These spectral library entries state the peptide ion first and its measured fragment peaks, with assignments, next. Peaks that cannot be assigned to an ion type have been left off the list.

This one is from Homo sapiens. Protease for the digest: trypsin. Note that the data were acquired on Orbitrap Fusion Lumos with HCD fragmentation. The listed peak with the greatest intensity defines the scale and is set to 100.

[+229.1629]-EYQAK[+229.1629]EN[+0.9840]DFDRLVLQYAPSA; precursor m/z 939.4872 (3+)
120.080 22.3% <immonium F> | 136.075 19.7% <immonium Y> | 177.087 16.6% <y2> | 230.170 53.1% <tag ion> | 256.130 9.0% <y3-H2O> | 274.139 100.0% <y3> |
331.214 13.7% <a1> | 345.177 12.8% <y4> | 359.212 15.4% <b1> | 539.821 9.9% <b5^2> | 661.852 92.0% <b7^2> | 690.375 11.1% <y12^2> |
719.364 28.9% <b8^2> | 721.383 9.3% <b4> | 848.453 21.3% <y8> | 850.411 13.7% <b10^2> | 850.909 17.9% <b10^2 iso1> | 919.943 14.6% <b11-NH3^2> |
933.815 13.4% <precursor-NH3^3> | 976.492 11.9% <b12-NH3^2> | 976.998 21.1% <b12-NH3^2 iso1> | 1034.558 9.9% <b13^2> | 1117.630 11.6% <y10> | 1155.113 27.8% <b15^2> |
1155.612 59.0% <b15^2 iso1> | 1207.656 10.6% <b6> | 1236.650 16.8% <b16^2> | 1322.709 13.6% <b7> | 1323.702 15.9% <b7 iso1>
How sure: firm

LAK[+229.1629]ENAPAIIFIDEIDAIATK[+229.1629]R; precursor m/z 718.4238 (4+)
120.081 9.9% <immonium F> | 141.102 15.5% <internal AP-CO> | 157.134 7.3% <a2> | 169.097 35.1% <internal AP> | 175.119 8.5% <y1> | 185.128 4.4% <b2> |
229.118 3.5% <internal ID> | 230.170 25.8% <tag ion> | 233.165 13.4% <internal IF-CO> | 240.135 3.1% <internal APA> | 245.076 3.7% <internal DE> | 261.161 8.7% <internal IF> |
282.181 29.2% <internal PAI> | 358.161 5.4% <internal IDE> | 374.246 3.9% <internal IIF> | 376.187 3.2% <internal FID> | 395.265 6.6% <internal PAII> | 428.759 8.9% <b6^2> |
429.303 12.0% <internal AK[+229.1629]> | 444.796 37.6% <y6^2> | 468.773 3.9% <b7-NH3^2> | 477.286 7.8% <b7^2> | 487.309 6.6% <internal K[+229.1629]E> | 502.309 5.9% <y7^2> |
503.798 4.1% <b8-H2O^2> | 504.292 5.9% <b8-NH3^2> | 505.226 3.7% <internal FIDE> | 512.803 11.0% <b8^2> | 542.387 8.7% <b3> | 558.344 9.4% <internal AK[+229.1629]E> |
558.852 11.9% <y8^2> | 560.832 4.0% <b9-NH3^2> | 569.346 7.0% <b9^2> | 601.351 9.5% <internal K[+229.1629]EN> | 614.367 3.7% <y9-H2O^2> | 623.373 33.3% <y9^2> |
625.882 3.4% <b10^2> | 671.430 11.9% <b4> | 672.389 17.6% <y16^3> | 680.886 49.2% <y10^2> | 687.435 4.8% <y4-NH3> | 704.459 9.4% <y4> |
737.427 54.0% <y11^2> | 785.472 25.0% <b5> | 800.517 2.8% <y5-NH3> | 801.947 3.3% <y12-H2O^2> | 810.961 100.0% <y12^2> | 817.540 5.7% <y5> |
828.513 21.3% <a6> | 839.490 4.7% <b6-NH3> | 856.508 37.7% <b6> | 867.502 61.5% <y13^2> | 888.582 16.0% <y6> | 924.045 23.8% <y14^2> |
959.563 13.7% <y15^2> | 996.603 3.0% <a8> | 1003.607 16.5% <y7> | 1008.091 27.5% <y16^2> | 1024.596 9.0% <b8> | 1109.687 2.9% <a9> |
1116.695 5.8% <y8> | 1137.680 6.2% <b9> | 1245.743 6.3% <y9> | 1360.761 13.5% <y10> | 1473.844 6.1% <y11> | 1620.900 3.0% <y12> |
1621.912 4.0% <y12 iso1>
How sure: firm

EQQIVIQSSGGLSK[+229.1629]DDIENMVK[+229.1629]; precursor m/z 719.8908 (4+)
198.087 6.1% <internal QS-H2O> | 214.155 7.9% <internal QI-CO> | 216.097 4.8% <internal QS> | 230.170 39.4% <tag ion> | 240.098 35.1% <b2-H2O> | 242.150 19.1% <internal QI> |
257.125 11.4% <internal QQ> | 258.109 12.1% <b2> | 341.218 8.0% <internal QIV> | 368.157 65.6% <b3-H2O> | 376.276 100.0% <y1> | 386.167 24.7% <b3> |
475.344 89.1% <y2> | 481.241 29.3% <b4-H2O> | 499.251 17.3% <b4> | 580.309 16.4% <b5-H2O> | 598.319 23.9% <b5> | 606.384 20.2% <y3> |
675.348 15.5% <internal SK[+229.1629]DD> | 711.397 8.3% <b6> | 775.436 4.3% <y9^2> | 775.931 7.4% <y9^2 iso1> | 810.443 6.7% <y10-NH3^2> | 818.949 20.7% <y10^2> |
819.454 28.3% <y10^2 iso1> | 832.447 6.2% <y5-NH3> | 849.467 14.9% <y5> | 923.997 7.1% <y13-NH3^2> | 924.501 9.0% <y13-NH3^2 iso1> | 932.512 18.2% <y13^2> |
933.012 29.5% <y13^2 iso1> | 976.030 5.7% <y14^2> | 1011.038 6.4% <y15-NH3^2> | 1019.538 8.0% <y15^2> | 1059.558 5.3% <y7-H2O> | 1083.588 4.9% <y16^2>
How sure: firm